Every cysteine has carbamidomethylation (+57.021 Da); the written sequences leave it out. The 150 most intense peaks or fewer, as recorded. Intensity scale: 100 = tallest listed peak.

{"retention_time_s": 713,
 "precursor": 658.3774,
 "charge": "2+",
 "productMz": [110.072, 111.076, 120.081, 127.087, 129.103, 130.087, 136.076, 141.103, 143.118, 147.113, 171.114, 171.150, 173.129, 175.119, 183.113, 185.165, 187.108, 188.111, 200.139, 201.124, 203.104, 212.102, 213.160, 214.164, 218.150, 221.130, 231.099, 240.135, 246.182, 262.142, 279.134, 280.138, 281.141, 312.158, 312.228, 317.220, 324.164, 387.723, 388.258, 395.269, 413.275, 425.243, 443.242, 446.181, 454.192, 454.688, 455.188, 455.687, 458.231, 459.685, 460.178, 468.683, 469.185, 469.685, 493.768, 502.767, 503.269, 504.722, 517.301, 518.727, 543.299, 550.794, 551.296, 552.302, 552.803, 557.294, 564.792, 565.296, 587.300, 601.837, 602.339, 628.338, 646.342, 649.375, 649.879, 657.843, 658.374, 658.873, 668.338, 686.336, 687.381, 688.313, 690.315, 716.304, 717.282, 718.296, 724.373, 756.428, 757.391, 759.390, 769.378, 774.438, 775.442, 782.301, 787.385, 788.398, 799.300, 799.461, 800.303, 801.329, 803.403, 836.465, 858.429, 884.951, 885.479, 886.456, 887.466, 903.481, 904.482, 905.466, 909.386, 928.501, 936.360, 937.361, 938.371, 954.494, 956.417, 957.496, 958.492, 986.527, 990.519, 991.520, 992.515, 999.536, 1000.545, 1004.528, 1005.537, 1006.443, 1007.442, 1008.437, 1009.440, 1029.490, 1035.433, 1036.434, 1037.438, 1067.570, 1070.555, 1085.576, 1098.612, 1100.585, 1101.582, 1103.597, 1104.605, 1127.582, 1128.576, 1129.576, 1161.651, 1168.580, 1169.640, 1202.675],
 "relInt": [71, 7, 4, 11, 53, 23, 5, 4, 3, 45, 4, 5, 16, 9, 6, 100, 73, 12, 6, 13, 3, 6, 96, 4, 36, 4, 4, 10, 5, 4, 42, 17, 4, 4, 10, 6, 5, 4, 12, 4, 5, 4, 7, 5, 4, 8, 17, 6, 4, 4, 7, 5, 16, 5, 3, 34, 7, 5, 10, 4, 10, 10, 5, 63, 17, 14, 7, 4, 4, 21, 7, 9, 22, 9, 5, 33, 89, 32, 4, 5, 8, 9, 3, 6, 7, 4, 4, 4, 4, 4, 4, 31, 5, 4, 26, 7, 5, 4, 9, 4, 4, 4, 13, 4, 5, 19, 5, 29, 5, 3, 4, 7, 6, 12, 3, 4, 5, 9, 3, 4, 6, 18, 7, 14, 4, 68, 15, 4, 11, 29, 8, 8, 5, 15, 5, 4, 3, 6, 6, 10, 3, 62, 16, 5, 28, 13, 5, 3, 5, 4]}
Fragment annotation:
m/z 147.113: y1
m/z 218.150: y2
m/z 317.220: y3
m/z 388.258: y4
m/z 517.301: y5
m/z 646.342: y6
m/z 774.438: y7
m/z 387.723: y7++
m/z 903.481: y8
m/z 1004.528: y9
m/z 502.767: y9++
m/z 1103.597: y10
m/z 552.302: y10++
m/z 1202.675: y11
m/z 601.837: y11++
m/z 213.160: b2
m/z 312.228: b3
m/z 413.275: b4
m/z 799.461: b7
m/z 928.501: b8
m/z 999.536: b9
m/z 1098.612: b10
m/z 1169.640: b11
m/z 129.103: y1-H2O
m/z 130.087: y1-NH3
m/z 200.139: y2-H2O
m/z 201.124: y2-NH3
m/z 756.428: y7-H2O
m/z 886.456: y8-NH3
m/z 443.242: y8-H2O++
m/z 986.527: y9-H2O
m/z 1085.576: y10-H2O
m/z 543.299: y10-H2O++
m/z 395.269: b4-H2O
m/z 185.165: a2
m/z 649.375: parent-H2O++
m/z 658.374: parent++
m/z 143.118: int. AV-CO
m/z 171.114: int. AV
m/z 203.104: int. TE-CO
m/z 231.099: int. TE
m/z 214.164: b2 13C
m/z 503.269: y9++ 13C
m/z 552.803: y10++ 13C
m/z 602.339: y11++ 13C
m/z 649.879: parent-H2O++ 13C
m/z 658.873: parent++ 13C
m/z 775.442: y7 13C
m/z 887.466: y8-NH3 13C
m/z 904.482: y8 13C
m/z 1000.545: b9 13C
m/z 1005.537: y9 13C
m/z 1104.605: y10 13C
What it could be:
* LVVTEKEEAVAK (confidence 99%)
Mods: none; Calculated mass: 1314.7395 Da; Matched intensity: 55%; Bonds covered: 11 of 11; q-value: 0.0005; Precursor neutral mass: 1314.740 Da; Termini: one end was not made by the enzyme; Stretches of unproven order: none

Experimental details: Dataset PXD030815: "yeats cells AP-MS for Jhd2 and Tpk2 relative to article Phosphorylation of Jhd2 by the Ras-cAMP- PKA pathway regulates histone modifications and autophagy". Organism(s): Saccharomyces cerevisiae. Proteins were digested with trypsin. The spectra come from Q Exactive HF, and fragmentation was by HCD.